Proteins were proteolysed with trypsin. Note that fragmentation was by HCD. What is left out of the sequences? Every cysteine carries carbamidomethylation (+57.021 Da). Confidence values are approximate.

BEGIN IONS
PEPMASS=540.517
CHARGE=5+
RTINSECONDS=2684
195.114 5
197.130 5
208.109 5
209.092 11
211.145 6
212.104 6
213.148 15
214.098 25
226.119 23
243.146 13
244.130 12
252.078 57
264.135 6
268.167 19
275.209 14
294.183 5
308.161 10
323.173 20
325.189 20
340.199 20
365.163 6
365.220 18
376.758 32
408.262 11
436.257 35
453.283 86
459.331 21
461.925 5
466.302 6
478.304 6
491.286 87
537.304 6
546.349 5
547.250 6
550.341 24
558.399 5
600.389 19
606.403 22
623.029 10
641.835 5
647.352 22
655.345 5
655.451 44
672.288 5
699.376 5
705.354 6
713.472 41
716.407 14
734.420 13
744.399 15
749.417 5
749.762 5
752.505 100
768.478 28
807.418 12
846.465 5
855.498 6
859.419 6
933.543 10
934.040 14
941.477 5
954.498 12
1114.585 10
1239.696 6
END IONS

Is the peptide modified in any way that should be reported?
No, none.

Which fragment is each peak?
- y2, 275.21
- y4, 459.33
- y5, 558.40
- y6, 655.45
- y7, 752.51
- y7^2+, 376.76
- y11, 1239.70
- y15^2+, 855.50
- y17^2+, 933.54
- b2, 243.15
- b3, 340.20
- b4, 453.28
- b5, 550.34
- b7, 734.42
- b2-NH3, 226.12
- b3-NH3, 323.17
- b4-NH3, 436.26
- b7-H2O, 716.41
- internal PP, 195.11
- internal PV, 197.13
- internal PL, 211.15
- internal NP, 212.10
- internal DK, 244.13
- internal PVA, 268.17
- internal PPV, 294.18
- internal NPL, 325.19
- internal PPVA, 365.22
- internal PPVAL, 478.30
- internal PPSVGV, 537.30
- internal PPVALK, 606.40
- y17^2+ isotope, 934.04

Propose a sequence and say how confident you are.
KNPLPPSVGVVDKKEETQPPVALKK, probability 99%

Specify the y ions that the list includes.
y2, y4, y5, y6, y7, y11, y15 and y17.